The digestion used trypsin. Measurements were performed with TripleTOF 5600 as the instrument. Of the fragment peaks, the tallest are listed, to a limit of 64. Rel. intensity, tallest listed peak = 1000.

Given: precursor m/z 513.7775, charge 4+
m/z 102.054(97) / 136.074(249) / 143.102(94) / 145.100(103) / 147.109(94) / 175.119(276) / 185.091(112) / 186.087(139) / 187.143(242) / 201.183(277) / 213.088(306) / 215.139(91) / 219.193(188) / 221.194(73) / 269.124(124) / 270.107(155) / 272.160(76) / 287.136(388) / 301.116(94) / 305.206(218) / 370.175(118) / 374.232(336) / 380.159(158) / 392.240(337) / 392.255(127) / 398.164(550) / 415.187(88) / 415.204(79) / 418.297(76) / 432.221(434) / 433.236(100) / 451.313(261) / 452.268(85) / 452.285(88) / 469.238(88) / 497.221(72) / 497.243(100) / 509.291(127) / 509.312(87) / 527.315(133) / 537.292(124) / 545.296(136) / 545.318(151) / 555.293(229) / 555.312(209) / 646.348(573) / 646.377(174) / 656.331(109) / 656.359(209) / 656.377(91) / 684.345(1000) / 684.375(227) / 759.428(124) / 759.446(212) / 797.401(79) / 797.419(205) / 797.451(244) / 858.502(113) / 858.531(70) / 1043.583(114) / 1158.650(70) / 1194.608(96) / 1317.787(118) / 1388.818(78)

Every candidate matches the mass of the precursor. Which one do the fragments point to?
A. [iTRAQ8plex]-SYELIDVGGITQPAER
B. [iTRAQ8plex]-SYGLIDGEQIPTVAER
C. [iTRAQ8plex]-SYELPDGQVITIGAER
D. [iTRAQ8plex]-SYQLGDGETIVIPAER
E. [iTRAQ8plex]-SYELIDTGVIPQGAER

The peptide is [iTRAQ8plex]-SYELPDGQVITIGAER (C). Number of matched b and y ions: 5 for A, 3 for B, 12 for C, 3 for D and 6 for E.

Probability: 99%
Peak annotations: b(3) 684.35, y(6) 646.35, int PDGQ 398.16, y(4) 432.22, y(2)-NH3 287.14, b(1) 392.24, int PD 213.09, y(1) 175.12, imm. Y 136.07, int IT-CO 187.14, b(2) 555.31, a(3) 656.36, b(4) 797.42, int PDG 270.11, int GQ 186.09, y(5) 545.30, a(2) 527.32, b(2)-H2O 537.29, y(7) 759.43, y(10) 1043.58, y(8) 858.50, int PD-CO 185.09, imm. E 102.05, b(8) 1194.61, int IT 215.14, y(4)-NH3 415.19, int TIG 272.16